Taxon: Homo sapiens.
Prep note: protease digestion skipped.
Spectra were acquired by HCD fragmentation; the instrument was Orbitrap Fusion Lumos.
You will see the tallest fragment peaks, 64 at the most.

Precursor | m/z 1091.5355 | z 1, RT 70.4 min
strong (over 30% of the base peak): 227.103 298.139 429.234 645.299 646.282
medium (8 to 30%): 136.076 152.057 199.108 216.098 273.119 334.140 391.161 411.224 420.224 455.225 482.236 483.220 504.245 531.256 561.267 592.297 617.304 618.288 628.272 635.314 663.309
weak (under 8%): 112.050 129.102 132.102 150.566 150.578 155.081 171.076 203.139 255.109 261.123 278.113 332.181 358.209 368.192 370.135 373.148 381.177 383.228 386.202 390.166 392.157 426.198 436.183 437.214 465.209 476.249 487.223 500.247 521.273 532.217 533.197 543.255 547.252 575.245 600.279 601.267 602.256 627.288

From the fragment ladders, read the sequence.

The 1+ precursor ion, m/z 1091.5355, has neutral mass 1090.528 Da.

With water plus a proton (19.018) as the starting point, the y ladder from the C-terminus reads:
y1 132.102: +113.084 = L/I
y2 203.139: +71.037 = A
y3 332.181: +129.042 = E
y4 429.234: +97.053 = P
y5 592.297: +163.063 = Y
From the last y ion up to MH+: 499.24 = unidentified residues

b series | from N-terminus | start H+ (1.007):
b2 216.098: +215.091 = a gap, perhaps N + T, or Q + S
b3 273.119: +57.021 = G
b4 386.202: +113.083 = L/I
b 500.247: +114.045 = perhaps N, or G + G
b 663.309: +163.062 = Y

That gives [215.091 Da]GL[114.045 Da]YPEAL; these steps do not settle the rest. Read L as L or I.

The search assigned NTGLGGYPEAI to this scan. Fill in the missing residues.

The gap of 215.091 is NT, calculated 215.091.
The gap of 114.045 is GG, calculated 114.043.
The peptide's calculated mass is 1090.529 Da.

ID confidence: 99%
Interpreted peaks: 429.23 [y4], 227.10 [internal-PE], 298.14 [internal-PEA], 645.30 [b7-H2O], 646.28 [b7-NH3], 216.10 [b2], 483.22 [b6-NH3], 273.12 [b3], 199.11 [internal-PE-CO], 482.24 [b6-H2O], 635.31 [a7], 592.30 [y5], 663.31 [b7], 411.22 [y4-H2O], 136.08 [imm. Y], 500.25 [b6], 278.11 [internal-GGY], 386.20 [b4], 358.21 [a4], 332.18 [y3], 203.14 [y2], 390.17 [internal-YPE], 261.12 [internal-YP], 132.10 [y1], 426.20 [b5-NH3]